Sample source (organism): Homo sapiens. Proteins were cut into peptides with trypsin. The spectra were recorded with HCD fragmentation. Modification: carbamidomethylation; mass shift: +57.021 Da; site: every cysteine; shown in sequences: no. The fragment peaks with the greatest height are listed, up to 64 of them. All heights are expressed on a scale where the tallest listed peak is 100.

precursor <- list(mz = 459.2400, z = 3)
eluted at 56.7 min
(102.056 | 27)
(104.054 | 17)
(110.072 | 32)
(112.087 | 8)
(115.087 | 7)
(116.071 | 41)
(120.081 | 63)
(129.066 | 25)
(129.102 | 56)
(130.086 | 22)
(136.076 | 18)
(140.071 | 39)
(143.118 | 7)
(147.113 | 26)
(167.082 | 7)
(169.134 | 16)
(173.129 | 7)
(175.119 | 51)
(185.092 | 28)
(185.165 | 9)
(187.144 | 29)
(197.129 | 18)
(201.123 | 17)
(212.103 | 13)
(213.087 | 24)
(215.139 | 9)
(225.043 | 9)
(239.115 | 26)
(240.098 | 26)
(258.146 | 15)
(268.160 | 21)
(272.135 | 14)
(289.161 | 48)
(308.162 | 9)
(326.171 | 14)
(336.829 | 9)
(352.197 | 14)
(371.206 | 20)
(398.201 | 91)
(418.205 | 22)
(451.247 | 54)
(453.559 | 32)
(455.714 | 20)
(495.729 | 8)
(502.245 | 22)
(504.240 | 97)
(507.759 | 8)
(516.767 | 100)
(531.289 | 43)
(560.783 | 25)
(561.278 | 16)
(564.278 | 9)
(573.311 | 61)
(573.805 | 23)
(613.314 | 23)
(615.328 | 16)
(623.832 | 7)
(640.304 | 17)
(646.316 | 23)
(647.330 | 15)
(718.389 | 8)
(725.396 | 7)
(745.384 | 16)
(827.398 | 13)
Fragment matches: 175.119 y1 | 289.161 y2 | 418.205 y3 | 531.289 y4 | 646.316 y5 | 745.384 y6 | 451.247 y7^2 | 516.767 y8^2 | 573.311 y9^2 | 623.832 y10^2 | 272.135 y2-NH3 | 507.759 y8-H2O^2 | 213.087 b2-H2O | 326.171 b3-H2O | 613.314 b5-H2O | 102.056 a1 | 453.559 p-NH3^3 | 371.206 internal-RVD | 502.245 internal-MRVD | 104.054 imm M | 112.087 imm R-NH3
Peptide call: ETLMRVDLENR - near certain, 99%
PTMs: none; Elemental formula: C56H98N18O20S; Calculated mass: 1374.6925 Da; Protein match: Lamin-B2 (LMNB2, Q03252); Taxon: Homo sapiens; Order not fixed by the main ion series: none